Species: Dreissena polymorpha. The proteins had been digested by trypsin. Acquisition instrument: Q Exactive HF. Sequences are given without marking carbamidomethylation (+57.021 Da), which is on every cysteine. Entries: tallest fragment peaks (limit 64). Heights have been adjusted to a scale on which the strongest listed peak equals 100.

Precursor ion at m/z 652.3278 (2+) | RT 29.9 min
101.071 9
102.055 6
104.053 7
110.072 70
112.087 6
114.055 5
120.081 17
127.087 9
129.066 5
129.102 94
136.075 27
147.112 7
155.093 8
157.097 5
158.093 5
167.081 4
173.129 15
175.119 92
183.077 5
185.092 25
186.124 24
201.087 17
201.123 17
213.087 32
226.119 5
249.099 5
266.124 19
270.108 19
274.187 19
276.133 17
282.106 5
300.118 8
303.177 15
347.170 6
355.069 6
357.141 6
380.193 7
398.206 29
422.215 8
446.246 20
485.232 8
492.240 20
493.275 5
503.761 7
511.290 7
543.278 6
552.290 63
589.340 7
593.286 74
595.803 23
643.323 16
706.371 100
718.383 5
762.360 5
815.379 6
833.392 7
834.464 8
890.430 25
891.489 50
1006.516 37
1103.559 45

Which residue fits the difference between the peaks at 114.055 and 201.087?
Taking the difference yields 87.032, in agreement with serine (S), residue mass 87.032.

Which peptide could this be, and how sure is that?
[Acetyl]-ASPDGKLTTTDR
P(correct): 0.99

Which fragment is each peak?
112.087 R-NH3 immonium
114.055 b1+
157.097 internal SP-CO
158.093 y1-NH3+
167.081 internal SP-H2O
175.119 y1+
183.077 b2-H2O+
185.092 internal SP
186.124 internal GK
201.087 b2+
213.087 internal PD
270.108 internal PDG
282.106 internal SPD-H2O
300.118 internal SPD
357.141 internal SPDG
398.206 internal PDGK
446.246 y8++
492.240 y4+
503.761 y9++
511.290 internal PDGKL
543.278 y10-H2O++
552.290 y10++
593.286 y5+
595.803 y11++
643.323 prec-H2O++
706.371 y6+
834.464 y7+
891.489 y8+
1006.516 y9+
1103.559 y10+

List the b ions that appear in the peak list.
b1 and b2.

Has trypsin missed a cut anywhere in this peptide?
1, located after K6.

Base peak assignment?
m/z: 706.371 | Ion: y6+ | Description: the last 6 residues (LTTTDR), charge 1+